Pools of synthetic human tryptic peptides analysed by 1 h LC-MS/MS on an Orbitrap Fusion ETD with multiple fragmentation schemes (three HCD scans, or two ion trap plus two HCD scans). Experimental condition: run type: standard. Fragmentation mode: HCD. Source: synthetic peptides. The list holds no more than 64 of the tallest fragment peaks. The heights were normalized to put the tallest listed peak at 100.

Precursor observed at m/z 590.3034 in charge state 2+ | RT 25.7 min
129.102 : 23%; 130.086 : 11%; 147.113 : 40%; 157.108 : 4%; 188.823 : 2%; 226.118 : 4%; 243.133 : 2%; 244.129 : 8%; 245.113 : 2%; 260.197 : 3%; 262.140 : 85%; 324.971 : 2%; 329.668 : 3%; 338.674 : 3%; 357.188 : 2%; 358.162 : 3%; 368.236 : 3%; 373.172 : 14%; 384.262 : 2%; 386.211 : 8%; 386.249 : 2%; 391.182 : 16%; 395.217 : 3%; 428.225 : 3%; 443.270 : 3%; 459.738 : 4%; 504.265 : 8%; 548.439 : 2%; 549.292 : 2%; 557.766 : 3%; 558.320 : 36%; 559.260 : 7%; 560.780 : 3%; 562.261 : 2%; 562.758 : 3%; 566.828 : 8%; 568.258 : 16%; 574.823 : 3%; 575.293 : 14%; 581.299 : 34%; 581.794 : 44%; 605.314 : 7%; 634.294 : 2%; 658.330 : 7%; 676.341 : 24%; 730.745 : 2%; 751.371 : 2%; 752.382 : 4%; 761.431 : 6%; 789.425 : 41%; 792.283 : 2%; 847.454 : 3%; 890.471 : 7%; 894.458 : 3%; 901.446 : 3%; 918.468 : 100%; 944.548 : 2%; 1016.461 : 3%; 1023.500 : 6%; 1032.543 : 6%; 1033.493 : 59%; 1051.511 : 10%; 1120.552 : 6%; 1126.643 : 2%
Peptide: REAAFTLEDK (confidence 0.99)
Calculated monoisotopic mass: 1178.5932 Da
Matched intensity: 80%
Measured neutral mass: 1178.592 Da
Interpreted peaks: 918.47 b8+, 262.14 y2+, 1033.49 b9+, 581.79 precursor-NH3++, 789.43 b7+, 147.11 y1+, 581.30 precursor-H2O++, 676.34 b6+, 129.10 y1-H2O+, 391.18 y3+, 575.29 b5+, 373.17 y3-H2O+, 130.09 y1-NH3+, 504.27 y4+, 386.21 b7-H2O++, 244.13 y2-H2O+, 890.47 a8+, 658.33 b6-H2O+, 605.31 y5+, 761.43 a7+, 1023.50 y9+, 459.74 b8++, 752.38 y6+, 395.22 b7++, 358.16 int LED, 894.46 y8+, 329.67 b6-H2O++, 338.67 b6++, 901.45 b8-NH3+, 428.23 b4+, 1016.46 b9-NH3+, 357.19 b3+, 243.13 int LE, 245.11 y2-NH3+